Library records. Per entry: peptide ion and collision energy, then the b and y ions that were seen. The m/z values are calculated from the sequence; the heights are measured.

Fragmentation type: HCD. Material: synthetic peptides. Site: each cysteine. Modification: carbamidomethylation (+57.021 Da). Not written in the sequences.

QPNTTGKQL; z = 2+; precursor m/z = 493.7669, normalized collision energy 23
132.102 69 y1
260.160 55 y2
364.190 23 b7++
381.211 16 y7++
388.255 13 y3
429.738 16 y8++
445.277 100 y4
546.325 79 y5
647.372 35 y6
727.373 43 b7
761.415 29 y7

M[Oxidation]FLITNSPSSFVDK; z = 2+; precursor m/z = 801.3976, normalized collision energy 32
147.113 10 y1
262.140 10 y2
295.111 66 b2
361.208 6 y3
408.195 100 b3
508.277 7 y4
521.279 5 b4
595.309 6 y5
779.393 33 y7
866.425 20 y8
980.468 17 y9
1081.516 57 y10
1194.600 32 y11
1307.684 17 y12

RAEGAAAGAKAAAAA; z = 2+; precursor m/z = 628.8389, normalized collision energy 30
161.092 6 y2
228.146 4 b2
232.129 4 y3
303.166 3 y4
342.675 1 b8++
374.203 4 y5
378.193 2 b9++
442.241 6 b10++
450.749 2 y12++
477.759 84 b11++
485.247 3 b5
502.298 6 y6
513.278 100 b12++
548.797 73 b13++
556.284 18 b6
584.315 54 b14++
627.321 29 b7
630.357 2 y8
684.342 15 b8
701.394 3 y9
755.379 77 b9
883.474 27 b10
954.512 12 b11
1025.549 6 b12
1029.532 1 y13
1096.586 2 b13

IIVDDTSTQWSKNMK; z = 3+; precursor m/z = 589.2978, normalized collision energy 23
147.113 2 y1
227.175 17 b2
605.798 3 y10++
607.323 1 y5
663.311 5 y11++
720.825 17 y12++
770.359 100 y13++
793.403 1 y6
826.901 14 y14++

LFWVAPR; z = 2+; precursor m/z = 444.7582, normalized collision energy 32
175.119 6 y1
261.160 9 b2
272.172 7 y2
314.682 2 y5++
343.209 22 y3
442.277 49 y4
447.239 2 b3
628.357 100 y5
775.425 16 y6

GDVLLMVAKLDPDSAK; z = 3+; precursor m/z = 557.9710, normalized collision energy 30
147.113 6 y1
173.056 14 b2
218.150 4 y2
259.134 1 y5++
272.124 44 b3
305.182 13 y3
385.208 12 b4
420.209 1 y4
437.237 8 y8++
472.756 13 y9++
498.292 3 b5
517.262 72 y5
522.290 24 y10++
587.810 59 y11++
632.289 15 y6
644.352 100 y12++
700.895 81 y13++
728.401 1 b7
745.373 27 y7
750.429 21 y14++
873.468 17 y8
944.505 27 y9
1043.573 15 y10
1174.614 8 y11

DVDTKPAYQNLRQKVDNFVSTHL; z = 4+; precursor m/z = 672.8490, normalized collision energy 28
132.102 6 y1
215.103 28 b2
269.161 22 y2
330.130 17 b3
431.177 17 b4
457.241 22 y4
556.309 28 y5
586.316 6 b15+++
624.659 22 b16+++
644.338 33 y11++
703.377 11 y6
710.708 100 y18+++
711.696 11 b18+++
753.406 17 y19+++
787.089 11 y20+++
807.412 6 b21+++
817.420 11 y7
825.431 33 y21+++
829.436 11 b14++
932.447 6 y8
1065.558 17 y18++

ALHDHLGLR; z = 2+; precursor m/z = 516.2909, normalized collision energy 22
175.119 4 y1
185.128 3 b2
322.187 15 b3
345.224 7 y3
424.230 100 y7++
437.214 10 b4
458.309 4 y4
480.772 9 y8++
574.273 3 b5
595.367 16 y5
687.357 5 b6
710.394 21 y6
744.379 2 b7
847.453 9 y7
857.463 3 b8

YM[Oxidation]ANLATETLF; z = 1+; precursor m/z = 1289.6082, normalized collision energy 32
166.086 2 y1
279.170 5 y2
311.106 100 b2
382.143 61 b3
496.186 82 b4
609.270 84 b5
680.307 31 b6
781.355 10 b7
910.398 5 b8
1011.445 6 b9

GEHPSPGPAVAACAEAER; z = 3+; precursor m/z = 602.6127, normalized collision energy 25
175.119 8 y1
288.143 1 y5++
304.162 6 y2
324.130 5 b3
368.158 32 y6++
375.199 16 y3
380.175 14 b8++
403.677 18 y7++
415.693 61 b9++
439.195 24 y8++
465.227 83 b10++
488.729 10 y9++
500.746 86 b11++
504.241 29 y4
508.215 4 b5
536.265 27 b12++
572.774 5 y11++
575.278 60 y5
616.280 11 b13++
649.812 3 y13++
651.798 8 b14++
662.289 16 b7
716.320 5 b15++
735.309 100 y6
741.854 2 y15++
751.838 2 b16++
806.346 90 y7
830.379 67 b9
877.383 72 y8
929.448 33 b10
976.452 14 y9
1000.485 19 b11
1047.489 3 y10
1071.522 12 b12

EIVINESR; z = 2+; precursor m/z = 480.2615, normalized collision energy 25
175.119 2 y1
243.134 31 b2
262.151 13 y2
309.664 12 y5++
342.202 10 b3
359.198 14 y6++
391.194 14 y3
505.237 100 y4
618.321 88 y5
717.389 90 y6

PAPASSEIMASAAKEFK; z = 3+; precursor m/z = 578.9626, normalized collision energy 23
147.113 1 y1
169.097 25 b2
294.181 6 y2
491.755 2 y9++
640.294 2 b7
656.334 1 y12++
693.393 1 y6
699.850 5 y13++
721.353 5 b15++
735.369 4 y14++
753.378 3 b8
780.425 4 y7
783.895 100 y15++
819.414 8 y16++
851.462 4 y8
982.503 2 y9

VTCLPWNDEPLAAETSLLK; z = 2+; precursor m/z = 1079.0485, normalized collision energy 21
147.113 3 y1
201.123 1 b2
260.197 5 y2
361.154 40 b3
373.281 3 y3
460.313 3 y4
474.238 63 b4
561.361 6 y5
571.291 4 b5
690.403 9 y6
757.370 8 b6
761.440 11 y7
832.477 8 y8
842.433 100 y15++
871.413 9 b7
898.975 19 y16++
978.990 19 y17++
986.440 5 b8
1029.514 4 y18++
1042.614 32 y10
1115.483 12 b9
1171.657 14 y11
1286.684 13 y12
1325.620 3 b11
1396.657 4 b12
1400.727 13 y13
1467.694 3 b13
1586.806 6 y14
1596.736 2 b14
1683.859 85 y15
1796.943 3 y16